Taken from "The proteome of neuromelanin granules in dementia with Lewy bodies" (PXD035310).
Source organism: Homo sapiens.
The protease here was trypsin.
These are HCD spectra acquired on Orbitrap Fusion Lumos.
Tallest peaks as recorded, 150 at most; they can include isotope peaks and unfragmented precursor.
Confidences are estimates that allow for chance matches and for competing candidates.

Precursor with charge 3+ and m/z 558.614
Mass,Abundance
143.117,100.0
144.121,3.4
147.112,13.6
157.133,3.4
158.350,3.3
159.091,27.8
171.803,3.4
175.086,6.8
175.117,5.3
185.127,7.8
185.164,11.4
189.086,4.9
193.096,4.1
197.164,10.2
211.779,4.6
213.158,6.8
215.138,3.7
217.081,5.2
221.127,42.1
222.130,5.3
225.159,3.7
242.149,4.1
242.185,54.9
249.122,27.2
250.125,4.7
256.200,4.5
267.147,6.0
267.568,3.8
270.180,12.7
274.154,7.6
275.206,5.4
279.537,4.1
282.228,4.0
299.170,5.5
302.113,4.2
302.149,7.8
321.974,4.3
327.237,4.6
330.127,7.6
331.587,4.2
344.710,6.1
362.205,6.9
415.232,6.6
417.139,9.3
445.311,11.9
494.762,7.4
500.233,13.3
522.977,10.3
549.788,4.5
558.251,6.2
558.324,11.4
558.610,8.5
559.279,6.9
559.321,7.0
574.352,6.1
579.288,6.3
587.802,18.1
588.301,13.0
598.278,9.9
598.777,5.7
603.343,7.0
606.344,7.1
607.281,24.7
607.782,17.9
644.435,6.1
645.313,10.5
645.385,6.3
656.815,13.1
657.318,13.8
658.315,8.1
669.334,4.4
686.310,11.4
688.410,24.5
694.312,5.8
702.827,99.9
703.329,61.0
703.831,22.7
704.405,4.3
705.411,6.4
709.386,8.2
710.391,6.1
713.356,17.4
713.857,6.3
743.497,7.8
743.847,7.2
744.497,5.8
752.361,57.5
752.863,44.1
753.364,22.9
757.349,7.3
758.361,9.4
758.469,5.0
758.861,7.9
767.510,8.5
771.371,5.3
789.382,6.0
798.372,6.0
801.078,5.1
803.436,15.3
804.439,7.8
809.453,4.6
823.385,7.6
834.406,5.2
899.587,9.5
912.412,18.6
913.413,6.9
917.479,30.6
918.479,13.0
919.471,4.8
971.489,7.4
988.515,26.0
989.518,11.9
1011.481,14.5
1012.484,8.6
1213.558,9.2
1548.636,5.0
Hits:
#1 [+57.0215]-IVDDWANDGWGLKK (prob. 85%)
Modifications: carbamidomethylation on the N-terminus | Formula: C76H112N20O23 | Calculated mass: 1672.8209 Da | Intensity explained: 57% | Bonds covered: 11 of 13 | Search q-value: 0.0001 | Source protein: Calnexin (CANX, P27824) | Protein positions: 446-459 | Precursor neutral mass: 1672.820 Da | Order not fixed by the main ion series: G9-W10, G11-L12
Annotation: 143.117 = a1, 144.121 = a1 M+1, 147.112 = y1, 159.091 = immonium W, 242.185 = a2, 270.180 = b2, 275.206 = y2, 302.113 = internal DW, 330.127 = internal VDD, 344.710 = y6 2+, 417.139 = internal DDW, 445.311 = y4, 494.762 = y9 2+, 500.233 = b4, 558.610 = parent 3+, 579.288 = y10-NH3 2+, 587.802 = y10 2+, 588.301 = y10 2+ M+1, 645.313 = y11 2+, 658.315 = a5, 686.310 = b5, 688.410 = y6, 694.312 = y12-NH3 2+, 702.827 = y12 2+, 703.329 = y12 2+ M+1, 703.831 = y12 2+ M+2, 743.847 = y13-NH3 2+, 752.361 = y13 2+, 752.863 = y13 2+ M+1, 753.364 = y13 2+ M+2, 757.349 = b6, 803.436 = y7, 804.439 = y7 M+1, 917.479 = y8, 918.479 = y8 M+1, 971.489 = y9-NH3, 988.515 = y9, 989.518 = y9 M+1